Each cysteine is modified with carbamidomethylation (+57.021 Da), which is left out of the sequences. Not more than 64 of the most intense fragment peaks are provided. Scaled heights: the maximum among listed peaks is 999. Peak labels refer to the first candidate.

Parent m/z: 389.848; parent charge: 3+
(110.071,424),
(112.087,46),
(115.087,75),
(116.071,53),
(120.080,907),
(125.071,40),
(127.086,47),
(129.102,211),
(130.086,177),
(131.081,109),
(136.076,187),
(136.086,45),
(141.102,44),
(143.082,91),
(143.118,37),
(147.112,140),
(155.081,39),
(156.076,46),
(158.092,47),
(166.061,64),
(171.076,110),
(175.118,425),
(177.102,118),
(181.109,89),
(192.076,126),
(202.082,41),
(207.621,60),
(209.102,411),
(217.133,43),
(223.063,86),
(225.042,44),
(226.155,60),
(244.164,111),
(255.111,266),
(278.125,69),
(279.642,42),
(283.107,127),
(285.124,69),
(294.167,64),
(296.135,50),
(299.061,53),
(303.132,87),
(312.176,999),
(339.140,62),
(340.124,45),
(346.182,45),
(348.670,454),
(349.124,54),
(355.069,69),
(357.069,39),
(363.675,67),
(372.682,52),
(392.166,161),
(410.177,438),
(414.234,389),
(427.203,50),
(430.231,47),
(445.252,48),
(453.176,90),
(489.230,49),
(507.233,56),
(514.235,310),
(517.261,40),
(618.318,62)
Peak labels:
312.18 → y2
120.08 → immonium F
410.18 → b4
175.12 → y1
110.07 → immonium H
209.10 → b2
514.24 → y4
392.17 → b4-H2O
181.11 → a2
278.13 → b3-H2O
294.17 → y2-H2O
339.14 → int HSN
507.23 → b5
296.14 → b3
427.20 → y3
158.09 → y1-NH3
112.09 → immonium R-NH3
340.12 → int SDH
202.08 → int SN
Best candidate: AHSNPFSDHR
Assignment confidence: 0.99
Share of listed intensity explained: 52%
Cleavages seen: 8 of 9
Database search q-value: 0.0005
Source protein: tRNA (guanine-N(7)-)-methyltransferase (TRM8, A0AAV5QN98)

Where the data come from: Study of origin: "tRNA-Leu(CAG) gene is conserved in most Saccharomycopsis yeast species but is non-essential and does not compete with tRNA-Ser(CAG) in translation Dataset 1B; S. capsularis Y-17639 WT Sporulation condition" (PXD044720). Source species: Saccharomycopsis capsularis. Conditions of this sample: strain: Y-17639; genotype: wild type; material: cells; medium: YM agar; time: 24 days; condition: sporulation. The protease used was trypsin. MS used: Q Exactive. Fragment peaks have been charge-reduced to 1+ wherever their charge could be determined.